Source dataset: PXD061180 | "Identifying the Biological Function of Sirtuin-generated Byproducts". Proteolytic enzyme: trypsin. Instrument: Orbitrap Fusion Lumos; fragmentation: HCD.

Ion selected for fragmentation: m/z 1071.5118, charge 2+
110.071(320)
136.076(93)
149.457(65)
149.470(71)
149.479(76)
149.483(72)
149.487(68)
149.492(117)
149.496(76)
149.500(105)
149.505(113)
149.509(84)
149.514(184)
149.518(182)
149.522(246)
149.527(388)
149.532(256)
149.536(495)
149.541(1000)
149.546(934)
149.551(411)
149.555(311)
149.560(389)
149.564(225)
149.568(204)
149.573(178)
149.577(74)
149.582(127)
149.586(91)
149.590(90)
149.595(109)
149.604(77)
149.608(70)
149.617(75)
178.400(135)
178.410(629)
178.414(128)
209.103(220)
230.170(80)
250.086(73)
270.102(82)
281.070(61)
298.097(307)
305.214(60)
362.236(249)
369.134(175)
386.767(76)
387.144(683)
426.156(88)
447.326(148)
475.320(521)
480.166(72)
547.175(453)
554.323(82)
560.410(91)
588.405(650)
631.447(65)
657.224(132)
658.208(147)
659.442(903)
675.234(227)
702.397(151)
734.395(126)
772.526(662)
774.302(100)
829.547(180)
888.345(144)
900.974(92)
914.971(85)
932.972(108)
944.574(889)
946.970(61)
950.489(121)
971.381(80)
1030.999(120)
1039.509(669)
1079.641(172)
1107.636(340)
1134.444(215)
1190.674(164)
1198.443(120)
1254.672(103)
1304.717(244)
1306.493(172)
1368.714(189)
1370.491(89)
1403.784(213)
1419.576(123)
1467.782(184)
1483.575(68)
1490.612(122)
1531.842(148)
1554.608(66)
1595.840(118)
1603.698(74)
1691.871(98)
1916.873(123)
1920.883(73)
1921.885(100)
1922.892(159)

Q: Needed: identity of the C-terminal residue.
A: Cysteine [C].

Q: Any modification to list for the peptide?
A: Yes, a TMTpro tag on the N-terminus, oxidation on M9, carbamidomethylation on C13 and carbamidomethylation on C16.

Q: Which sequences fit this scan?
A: [+304.2071]-GLLALGDYM[+15.9949]NVQC[+57.0215]HAC[+57.0215]
Estimated probability: 99%
Close rivals: nothing close

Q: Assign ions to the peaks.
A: 110.071 -> imm. H | 136.076 -> imm. Y | 250.086 -> y2 | 305.214 -> tag ion | 362.236 -> b1 | 369.134 -> y3-H2O | 387.144 -> y3 | 426.156 -> QC[+57.0215]H internal | 447.326 -> a2 | 475.320 -> b2 | 547.175 -> y4 | 560.410 -> a3 | 588.405 -> b3 | 631.447 -> a4 | 658.208 -> y5-NH3 | 659.442 -> b4 | 675.234 -> y5 | 772.526 -> b5 | 774.302 -> y6 | 829.547 -> b6 | 888.345 -> y7 | 944.574 -> b7 | 946.970 -> b14(2+) | 971.381 -> y8-CH4SO | 1039.509 -> precursor-CH4SO(2+) | 1079.641 -> a8 | 1107.636 -> b8 | 1134.444 -> y9-CH4SO | 1190.674 -> b9-CH4SO | 1198.443 -> y9 | 1254.672 -> b9 | 1304.717 -> b10-CH4SO | 1306.493 -> y11-CH4SO | 1368.714 -> b10 | 1370.491 -> y11 | 1403.784 -> b11-CH4SO | 1419.576 -> y12-CH4SO | 1467.782 -> b11 | 1483.575 -> y12 | 1490.612 -> y13-CH4SO | 1531.842 -> b12-CH4SO | 1554.608 -> y13 | 1595.840 -> b12 | 1603.698 -> y14-CH4SO | 1691.871 -> b13-CH4SO

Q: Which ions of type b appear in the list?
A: b1, b2, b3, b4, b5, b6, b7, b8, b9, b10, b11, b12 and b14.

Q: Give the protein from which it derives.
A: Eukaryotic initiation factor 4A-III (EIF4A3, P38919), residues 125 to 140.

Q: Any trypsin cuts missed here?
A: None present.

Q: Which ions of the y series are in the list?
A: y2, y3, y4, y5, y6, y7, y9, y11, y12 and y13.